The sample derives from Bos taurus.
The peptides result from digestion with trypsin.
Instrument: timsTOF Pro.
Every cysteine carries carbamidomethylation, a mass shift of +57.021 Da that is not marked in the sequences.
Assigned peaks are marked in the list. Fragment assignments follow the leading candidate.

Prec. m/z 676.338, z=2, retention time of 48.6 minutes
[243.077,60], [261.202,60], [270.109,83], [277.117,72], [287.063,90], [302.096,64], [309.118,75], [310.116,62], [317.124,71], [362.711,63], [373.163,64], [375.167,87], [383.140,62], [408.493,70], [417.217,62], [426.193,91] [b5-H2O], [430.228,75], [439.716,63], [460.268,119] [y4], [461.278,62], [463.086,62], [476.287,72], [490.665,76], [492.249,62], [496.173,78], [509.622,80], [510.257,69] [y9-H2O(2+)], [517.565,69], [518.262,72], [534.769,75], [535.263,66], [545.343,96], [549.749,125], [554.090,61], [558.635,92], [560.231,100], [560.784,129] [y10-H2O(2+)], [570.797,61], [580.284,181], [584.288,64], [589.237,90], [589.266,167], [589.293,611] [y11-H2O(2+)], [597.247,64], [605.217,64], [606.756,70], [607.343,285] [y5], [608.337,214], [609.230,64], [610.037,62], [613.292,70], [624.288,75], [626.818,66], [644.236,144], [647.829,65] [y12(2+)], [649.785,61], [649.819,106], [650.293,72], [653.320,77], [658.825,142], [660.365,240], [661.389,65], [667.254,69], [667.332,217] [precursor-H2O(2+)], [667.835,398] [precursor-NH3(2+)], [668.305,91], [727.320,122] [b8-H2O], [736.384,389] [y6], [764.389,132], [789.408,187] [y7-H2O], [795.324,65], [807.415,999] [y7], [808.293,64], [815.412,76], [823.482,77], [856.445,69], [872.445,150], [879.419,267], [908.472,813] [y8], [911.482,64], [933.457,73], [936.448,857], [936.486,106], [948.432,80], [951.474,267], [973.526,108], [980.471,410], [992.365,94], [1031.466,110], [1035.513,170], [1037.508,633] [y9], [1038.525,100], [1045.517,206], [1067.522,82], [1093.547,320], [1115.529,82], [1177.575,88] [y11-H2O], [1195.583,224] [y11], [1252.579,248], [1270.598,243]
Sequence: GVGTETAEFAELK [high, 99%]
Backbone bonds with an ion: 8 of 12; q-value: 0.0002; Organism: Bos taurus; Order not fixed by the main ion series: G3-T4, A10-K13
Probable second peptide in the scan: SNNVEM(+15.99)DWVLK/2 at m/z 675.82, with 545.343 -> y4, 660.365 -> y5, 936.448 -> y7, 1035.513 -> y8